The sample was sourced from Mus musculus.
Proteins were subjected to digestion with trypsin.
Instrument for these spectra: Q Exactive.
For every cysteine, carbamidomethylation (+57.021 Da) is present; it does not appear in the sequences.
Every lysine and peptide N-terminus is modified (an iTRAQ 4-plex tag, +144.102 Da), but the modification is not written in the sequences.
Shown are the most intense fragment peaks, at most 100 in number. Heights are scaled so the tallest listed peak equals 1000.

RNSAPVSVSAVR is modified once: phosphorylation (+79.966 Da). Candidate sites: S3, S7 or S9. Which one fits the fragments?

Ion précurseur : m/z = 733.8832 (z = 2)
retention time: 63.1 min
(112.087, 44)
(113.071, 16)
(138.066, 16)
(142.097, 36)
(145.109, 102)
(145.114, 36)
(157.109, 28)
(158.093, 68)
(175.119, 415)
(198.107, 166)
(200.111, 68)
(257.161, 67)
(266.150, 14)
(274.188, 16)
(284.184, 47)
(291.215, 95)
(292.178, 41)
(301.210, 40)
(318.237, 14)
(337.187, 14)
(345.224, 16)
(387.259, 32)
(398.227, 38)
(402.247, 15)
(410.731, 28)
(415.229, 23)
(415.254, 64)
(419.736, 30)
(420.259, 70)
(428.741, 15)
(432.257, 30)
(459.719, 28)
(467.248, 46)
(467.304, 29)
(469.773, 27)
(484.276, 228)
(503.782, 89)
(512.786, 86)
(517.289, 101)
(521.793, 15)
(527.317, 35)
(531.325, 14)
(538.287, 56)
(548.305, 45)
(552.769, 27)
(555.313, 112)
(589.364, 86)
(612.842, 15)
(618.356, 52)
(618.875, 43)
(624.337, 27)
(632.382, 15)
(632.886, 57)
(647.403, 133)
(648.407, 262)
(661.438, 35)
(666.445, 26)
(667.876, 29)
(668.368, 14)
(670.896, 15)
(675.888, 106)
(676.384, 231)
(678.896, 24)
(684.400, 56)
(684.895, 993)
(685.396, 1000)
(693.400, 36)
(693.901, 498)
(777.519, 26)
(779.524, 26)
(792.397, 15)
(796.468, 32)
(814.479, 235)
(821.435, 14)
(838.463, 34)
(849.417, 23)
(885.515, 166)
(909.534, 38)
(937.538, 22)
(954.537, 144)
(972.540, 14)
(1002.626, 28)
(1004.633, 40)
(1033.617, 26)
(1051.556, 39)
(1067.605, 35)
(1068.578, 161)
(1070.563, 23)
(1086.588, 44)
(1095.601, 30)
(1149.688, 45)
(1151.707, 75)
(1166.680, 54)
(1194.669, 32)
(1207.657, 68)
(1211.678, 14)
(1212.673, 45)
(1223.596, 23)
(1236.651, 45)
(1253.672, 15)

A modification at S3 accounts for y6 at 618.356, y8 at 814.479 and y9 at 885.515, whereas one at S7 does not. Fits S3, not S9: y6 at 618.356, y8 at 814.479 and y9 at 885.515. With the modification at S3, the peptide reads RNS(+79.97)APVSVSAVR.

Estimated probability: 0.99
Interpreted peaks: y1 +R at 175.12 | y2 +V at 274.19 | y3 +A at 345.22 | y4 +S at 432.26 | y5 +V at 531.33 | y6 +S at 618.36 | y8 +PV at 814.48 | y9 +A at 885.52 | b1 +R at 301.21 | b2 +N at 415.25 | b6 at 849.42 | y1-H2O at 157.11 | y1-NH3 at 158.09 | y2-NH3 at 257.16 | y4-NH3 at 415.23 | y8-H2O at 796.47 | y10-H3PO4 at 954.54 | y11-H3PO4 at 1068.58 | b2-NH3 at 398.23 | b3-H3PO4 at 484.28 | b4-H3PO4 at 555.31 | b7-H3PO4 at 838.46 | b7-H3PO4^2+ at 419.74 | b7-H2O^2+ at 459.72 | b8-H3PO4 at 937.54 | b9-H3PO4^2+ at 512.79 | b9-H2O^2+ at 552.77 | b10-H3PO4 at 1095.60 | b10-H3PO4^2+ at 548.31 | b11-H3PO4 at 1194.67 | a2 at 387.26 | precursor-H3PO4^2+ at 684.90 | imm(R-NH3) at 112.09 | cleaved tag at 145.11 | precursor-H3PO4^2+ M+1 at 685.40